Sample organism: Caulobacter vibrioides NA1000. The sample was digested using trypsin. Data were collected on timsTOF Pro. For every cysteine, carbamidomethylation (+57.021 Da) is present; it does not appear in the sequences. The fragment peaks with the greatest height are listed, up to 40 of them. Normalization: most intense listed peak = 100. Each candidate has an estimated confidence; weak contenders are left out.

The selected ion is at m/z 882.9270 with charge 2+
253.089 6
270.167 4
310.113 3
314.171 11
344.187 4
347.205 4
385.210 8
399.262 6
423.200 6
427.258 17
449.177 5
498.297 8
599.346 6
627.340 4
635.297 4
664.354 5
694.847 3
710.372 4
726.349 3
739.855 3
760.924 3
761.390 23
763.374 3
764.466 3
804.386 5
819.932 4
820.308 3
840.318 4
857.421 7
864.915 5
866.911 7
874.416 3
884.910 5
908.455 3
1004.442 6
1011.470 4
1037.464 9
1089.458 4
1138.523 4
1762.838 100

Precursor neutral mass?
1763.839 Da = 2 × (m/z − 1.00728).

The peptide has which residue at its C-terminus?
R = arginine.

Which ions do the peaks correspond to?
| m/z | ion |
|---|---|
| 347.205 | y3+ +ATR |
| 664.354 | y6+ +GLM(ox) |
| 761.390 | y7+ +P |
| 1037.464 | y9+ +EM(ox) |
| 1138.523 | y10+ +T |
| 726.349 | y13++ +IAE |
| 314.171 | b3+ +EIA |
| 427.258 | b4+ +I |
| 498.297 | b5+ +A |
| 627.340 | b6+ +E |
| 857.421 | b8+ +TE |
| 1004.442 | b9+ +M(ox) |
| 710.372 | b7-H2O+ |
| 399.262 | a4+ |
| 874.416 | precursor-NH3++ |
| 385.210 | int(AIAE) |

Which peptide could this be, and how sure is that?
EIAIAETEM(ox)PGLM(ox)ATR
Estimated confidence: 99%
Other candidates: n/a

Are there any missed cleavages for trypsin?
None.

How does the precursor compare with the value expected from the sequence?
With a calculated m/z of 882.9290, the error comes to -2.2 ppm.